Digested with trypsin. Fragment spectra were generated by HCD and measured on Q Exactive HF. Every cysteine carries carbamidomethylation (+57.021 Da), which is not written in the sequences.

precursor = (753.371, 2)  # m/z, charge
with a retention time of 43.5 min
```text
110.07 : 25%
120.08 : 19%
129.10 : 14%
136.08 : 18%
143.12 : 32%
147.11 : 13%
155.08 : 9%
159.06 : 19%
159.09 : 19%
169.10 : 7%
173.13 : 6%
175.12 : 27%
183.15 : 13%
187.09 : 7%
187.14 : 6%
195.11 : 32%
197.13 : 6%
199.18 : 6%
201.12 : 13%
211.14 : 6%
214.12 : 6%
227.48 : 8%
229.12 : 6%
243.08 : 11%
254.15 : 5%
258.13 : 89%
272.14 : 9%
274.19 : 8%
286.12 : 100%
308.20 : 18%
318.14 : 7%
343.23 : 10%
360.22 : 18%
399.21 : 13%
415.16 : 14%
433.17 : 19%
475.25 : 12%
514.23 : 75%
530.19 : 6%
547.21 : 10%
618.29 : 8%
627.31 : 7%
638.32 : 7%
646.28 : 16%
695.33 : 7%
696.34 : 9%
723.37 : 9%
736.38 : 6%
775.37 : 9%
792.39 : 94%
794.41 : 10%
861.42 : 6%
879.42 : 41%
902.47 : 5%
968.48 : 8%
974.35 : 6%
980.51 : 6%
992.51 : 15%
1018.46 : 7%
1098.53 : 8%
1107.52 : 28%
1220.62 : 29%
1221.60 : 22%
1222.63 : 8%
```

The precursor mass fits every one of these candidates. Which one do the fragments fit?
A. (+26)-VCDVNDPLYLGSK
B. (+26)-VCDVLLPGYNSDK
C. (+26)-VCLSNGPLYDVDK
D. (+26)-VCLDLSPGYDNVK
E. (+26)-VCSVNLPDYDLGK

(+26)-VCLDLSPGYDNVK, candidate D.

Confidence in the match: high
Annotated peaks: 147.11 y1 +K; 360.22 y3 +NV; 475.25 y4 +D; 638.32 y5 +Y; 695.33 y6 +G; 792.39 y7 +P; 879.42 y8 +S; 992.51 y9 +L; 1107.52 y10 +D; 1220.62 y11 +L; 286.12 b2 +(+26)-VC; 399.21 b3 +L; 514.23 b4 +D; 627.31 b5 +L; 129.10 y1-H2O; 775.37 y7-NH3; 861.42 y8-H2O; 696.34 b6-H2O; 258.13 a2; 155.08 PG internal; 173.13 LS-CO internal; 201.12 LS internal; 214.12 NV internal; 318.14 PGY internal; 433.17 PGYD internal; 547.21 PGYDN internal; 646.28 PGYDNV internal; 136.08 imm(Y)